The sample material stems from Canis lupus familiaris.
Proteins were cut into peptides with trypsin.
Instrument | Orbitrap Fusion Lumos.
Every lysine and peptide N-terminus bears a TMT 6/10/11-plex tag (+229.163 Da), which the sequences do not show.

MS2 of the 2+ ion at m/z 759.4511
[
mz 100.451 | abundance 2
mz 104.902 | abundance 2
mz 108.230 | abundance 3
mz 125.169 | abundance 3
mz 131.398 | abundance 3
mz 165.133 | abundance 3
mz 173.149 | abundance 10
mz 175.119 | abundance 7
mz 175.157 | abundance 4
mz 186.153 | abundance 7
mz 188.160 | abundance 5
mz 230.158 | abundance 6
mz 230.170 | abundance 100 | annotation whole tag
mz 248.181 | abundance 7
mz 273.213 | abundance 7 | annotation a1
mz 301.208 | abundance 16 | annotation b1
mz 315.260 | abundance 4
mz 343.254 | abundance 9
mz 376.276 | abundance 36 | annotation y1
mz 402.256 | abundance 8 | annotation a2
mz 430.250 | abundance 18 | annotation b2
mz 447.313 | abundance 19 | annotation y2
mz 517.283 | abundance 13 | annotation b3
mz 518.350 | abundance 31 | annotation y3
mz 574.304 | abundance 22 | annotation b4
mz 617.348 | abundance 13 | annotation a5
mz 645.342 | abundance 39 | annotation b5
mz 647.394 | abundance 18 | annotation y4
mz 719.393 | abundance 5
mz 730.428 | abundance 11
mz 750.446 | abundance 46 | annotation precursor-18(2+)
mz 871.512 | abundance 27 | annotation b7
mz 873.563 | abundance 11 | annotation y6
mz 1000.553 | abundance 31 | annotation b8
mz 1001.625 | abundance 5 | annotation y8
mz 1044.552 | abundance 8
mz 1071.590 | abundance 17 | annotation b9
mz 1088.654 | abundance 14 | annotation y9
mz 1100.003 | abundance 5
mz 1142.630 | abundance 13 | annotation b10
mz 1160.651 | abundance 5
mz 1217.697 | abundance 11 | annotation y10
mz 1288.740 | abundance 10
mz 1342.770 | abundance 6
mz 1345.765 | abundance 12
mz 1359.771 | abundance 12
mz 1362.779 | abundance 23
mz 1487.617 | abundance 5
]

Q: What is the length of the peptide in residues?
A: 11 residues long.

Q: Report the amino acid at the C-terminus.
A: K = lysine.

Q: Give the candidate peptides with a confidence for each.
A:
#1 AESGALIEAAK: 0.99

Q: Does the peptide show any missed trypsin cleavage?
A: Count: 0.

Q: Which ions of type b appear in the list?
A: b1, b2, b3, b4, b5, b7, b8, b9 and b10.

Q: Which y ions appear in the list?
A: y1, y2, y3, y4, y6, y8, y9 and y10.